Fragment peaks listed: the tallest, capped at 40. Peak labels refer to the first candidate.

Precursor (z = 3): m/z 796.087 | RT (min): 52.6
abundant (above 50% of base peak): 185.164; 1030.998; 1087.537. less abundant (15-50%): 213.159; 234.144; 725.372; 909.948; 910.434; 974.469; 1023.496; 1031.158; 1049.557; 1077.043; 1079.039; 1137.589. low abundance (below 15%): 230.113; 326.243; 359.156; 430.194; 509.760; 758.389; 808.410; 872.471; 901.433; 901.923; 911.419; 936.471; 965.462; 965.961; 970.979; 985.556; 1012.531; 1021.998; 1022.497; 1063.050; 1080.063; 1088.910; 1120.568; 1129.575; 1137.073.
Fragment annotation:
y_2: 234.144
y_9++: 509.760
y_16++: 909.948
y_17++: 974.469
y_18++: 1030.998
y_19++: 1087.537
y_20++: 1137.073
y_20+++: 758.389
b_2: 213.159
b_3: 326.243
b_18++: 1012.531
b_19++: 1077.043
b_20++: 1120.568
y_14-NH3++: 808.410
y_16-NH3++: 901.433
y_17-H2O++: 965.462
y_17-NH3++: 965.961
y_18-H2O++: 1021.998
y_18-NH3++: 1022.497
y_19-NH3++: 1079.039
a_2: 185.164
What it could be:
1) LVILEGELERSEERAEVAESK | 90%
Modified residues: none
Chemical formula: C101H172N28O38
Calculated monoisotopic mass: 2385.2387 Da
Share of listed intensity explained: 70%
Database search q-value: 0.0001
Protein's organism: Mus musculus
Stretches of unproven order: G6-E12, E13-A18

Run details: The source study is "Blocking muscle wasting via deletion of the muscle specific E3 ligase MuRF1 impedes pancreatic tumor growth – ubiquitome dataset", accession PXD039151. The specimen is from Mus musculus. Conditions of this sample: material: tibialis anterior muscle (pooled); extract: diGly (K-ε-GG) ubiquitin remnant peptide enrichment. Peptides were generated by digestion with trypsin. Mass spectrometer Orbitrap Fusion Lumos, fragmentation HCD.